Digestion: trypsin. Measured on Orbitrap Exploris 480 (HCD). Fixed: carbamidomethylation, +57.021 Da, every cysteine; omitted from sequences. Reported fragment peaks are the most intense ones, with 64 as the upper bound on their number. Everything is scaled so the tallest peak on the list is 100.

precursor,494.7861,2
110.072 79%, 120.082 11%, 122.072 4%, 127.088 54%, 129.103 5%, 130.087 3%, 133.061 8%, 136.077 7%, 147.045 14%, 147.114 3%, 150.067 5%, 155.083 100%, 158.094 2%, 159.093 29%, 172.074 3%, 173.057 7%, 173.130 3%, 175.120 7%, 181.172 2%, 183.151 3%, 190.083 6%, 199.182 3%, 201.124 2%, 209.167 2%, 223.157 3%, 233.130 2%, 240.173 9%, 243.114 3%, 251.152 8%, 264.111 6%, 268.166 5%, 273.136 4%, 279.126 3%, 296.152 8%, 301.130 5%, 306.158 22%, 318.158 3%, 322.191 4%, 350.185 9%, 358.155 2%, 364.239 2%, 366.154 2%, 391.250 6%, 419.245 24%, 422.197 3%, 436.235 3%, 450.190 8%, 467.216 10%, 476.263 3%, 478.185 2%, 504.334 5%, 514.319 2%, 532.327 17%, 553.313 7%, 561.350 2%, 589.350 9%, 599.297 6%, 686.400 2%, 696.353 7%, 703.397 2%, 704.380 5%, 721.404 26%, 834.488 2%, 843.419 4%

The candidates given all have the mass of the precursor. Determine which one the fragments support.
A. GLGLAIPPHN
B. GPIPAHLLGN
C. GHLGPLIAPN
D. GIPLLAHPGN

Select B (GPIPAHLLGN).

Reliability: firm
Marked peaks: immonium H = 110.072, a2 = 127.088, y1 = 133.061, b2 = 155.083, y2-H2O = 172.074, y2-NH3 = 173.057, y2 = 190.083, int(HL-CO) = 223.157, a3 = 240.173, int(HL) = 251.152, b3 = 268.166, int(PAH) = 306.158, int(AHL) = 322.191, int(HLL) = 364.239, int(IPAH) = 419.245, int(PAHLL) = 532.327, y5 = 553.313, int(PAHLLG) = 589.350, b7 = 686.400, y7-NH3 = 704.380, y7 = 721.404, y8 = 834.488